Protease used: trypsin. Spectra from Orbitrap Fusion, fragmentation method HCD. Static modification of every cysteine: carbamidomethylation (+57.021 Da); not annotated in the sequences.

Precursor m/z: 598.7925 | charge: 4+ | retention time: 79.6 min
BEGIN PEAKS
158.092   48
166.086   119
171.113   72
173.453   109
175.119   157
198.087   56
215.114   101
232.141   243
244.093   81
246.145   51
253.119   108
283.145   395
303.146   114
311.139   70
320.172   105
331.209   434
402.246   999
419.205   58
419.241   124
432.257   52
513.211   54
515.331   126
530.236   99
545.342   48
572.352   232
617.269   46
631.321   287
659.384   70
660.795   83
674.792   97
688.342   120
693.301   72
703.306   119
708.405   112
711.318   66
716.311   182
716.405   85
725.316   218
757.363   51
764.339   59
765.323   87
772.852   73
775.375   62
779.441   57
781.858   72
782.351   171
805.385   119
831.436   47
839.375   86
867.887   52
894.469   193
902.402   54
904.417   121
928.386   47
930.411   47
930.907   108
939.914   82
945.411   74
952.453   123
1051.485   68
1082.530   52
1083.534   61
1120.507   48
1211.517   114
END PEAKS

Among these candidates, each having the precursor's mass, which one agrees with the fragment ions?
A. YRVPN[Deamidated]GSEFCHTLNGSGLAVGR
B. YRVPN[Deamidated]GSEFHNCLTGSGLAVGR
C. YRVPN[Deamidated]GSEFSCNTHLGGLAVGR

A - YRVPN[Deamidated]GSEFCHTLNGSGLAVGR.

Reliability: 0.98
Annotated peaks: y1-17 (158.092); GL internal (171.113); y1 (175.119); y2-17 (215.114); y2 (232.141); b2-17 (303.146); b2 (320.172); y3 (331.209); y4 (402.246); b3 (419.241); y5 (515.331); y6 (572.352); b5 (631.321); y7 (659.384); b11^2+ (674.792); b6 (688.342); b12-18^2+ (716.311); y8 (716.405); b12^2+ (725.316); b7-18 (757.363); b13-18^2+ (772.852); b7 (775.375); b13^2+ (781.858); b8 (904.417); b17-18^2+ (930.411); b17-17^2+ (930.907); b9 (1051.485); b10 (1211.517)